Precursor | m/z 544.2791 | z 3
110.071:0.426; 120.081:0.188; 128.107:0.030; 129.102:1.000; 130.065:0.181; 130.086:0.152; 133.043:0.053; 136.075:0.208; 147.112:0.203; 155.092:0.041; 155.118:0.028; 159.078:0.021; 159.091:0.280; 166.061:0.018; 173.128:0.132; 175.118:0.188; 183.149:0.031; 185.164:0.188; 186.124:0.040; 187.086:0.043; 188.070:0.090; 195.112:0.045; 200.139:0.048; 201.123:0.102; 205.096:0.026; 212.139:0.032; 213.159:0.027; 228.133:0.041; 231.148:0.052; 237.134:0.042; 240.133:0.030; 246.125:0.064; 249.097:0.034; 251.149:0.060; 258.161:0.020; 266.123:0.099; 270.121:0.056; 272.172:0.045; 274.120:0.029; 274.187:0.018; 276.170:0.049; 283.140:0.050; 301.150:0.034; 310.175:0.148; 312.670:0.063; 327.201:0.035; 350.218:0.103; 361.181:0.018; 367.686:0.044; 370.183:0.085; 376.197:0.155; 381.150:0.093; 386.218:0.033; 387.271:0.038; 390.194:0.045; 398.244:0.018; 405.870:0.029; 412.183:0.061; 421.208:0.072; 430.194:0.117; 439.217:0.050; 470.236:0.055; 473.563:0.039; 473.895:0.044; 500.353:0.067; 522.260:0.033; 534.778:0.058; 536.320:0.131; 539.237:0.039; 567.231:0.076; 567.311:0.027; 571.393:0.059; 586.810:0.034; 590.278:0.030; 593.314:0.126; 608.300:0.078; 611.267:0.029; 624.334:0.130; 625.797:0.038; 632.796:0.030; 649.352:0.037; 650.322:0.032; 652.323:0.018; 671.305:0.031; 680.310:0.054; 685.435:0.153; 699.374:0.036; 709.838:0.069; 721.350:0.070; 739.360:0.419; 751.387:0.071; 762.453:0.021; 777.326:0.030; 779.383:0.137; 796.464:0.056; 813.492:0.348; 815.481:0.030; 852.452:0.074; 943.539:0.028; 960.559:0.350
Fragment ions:
- y1 +K, 147.112
- y2 +Y, 310.175
- y3 +E, 439.217
- y4 +K, 567.311
- y5 +G, 624.334
- y5 2+, 312.670
- y6 +N[Deamidated], 739.360
- y6 2+, 370.183
- y11 2+, 709.838
- y11 3+, 473.563
- b2 +VL, 213.159
- b3 +H, 350.218
- b6 +QDW, 779.383
- b6 2+, 390.194
- y1-H2O, 129.102
- y1-NH3, 130.086
- y3-H2O, 421.208
- y6-H2O, 721.350
- y6-H2O 2+, 361.181
- y10-NH3 2+, 632.796
- b11-H2O 2+, 652.323
- a2, 185.164
- a6, 751.387
- internal N[Deamidated]GK, 301.150
- internal HQD, 381.150
- internal N[Deamidated]GKE, 430.194
- internal HQDW, 567.231
- imm(H), 110.071
- imm(Y), 136.075
- imm(W), 159.091
- y11 3+ isotope, 473.895
Ranking:
1. VLHQDWLN[Deamidated]GKEYK (confidence 99%)
Chemical formula: C75H111N19O22
Observed mass: 1629.815 Da

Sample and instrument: The sample material stems from Homo sapiens. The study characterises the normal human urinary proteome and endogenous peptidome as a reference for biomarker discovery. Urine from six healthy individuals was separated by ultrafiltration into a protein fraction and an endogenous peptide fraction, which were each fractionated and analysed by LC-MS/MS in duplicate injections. Conditions of this sample: material: urine; clinical group: healthy; extract: protein fraction (ultrafiltration retentate, digested); fraction: fraction 7-9; method: LC-MS/MS, Q Exactive. Fragmentation | HCD.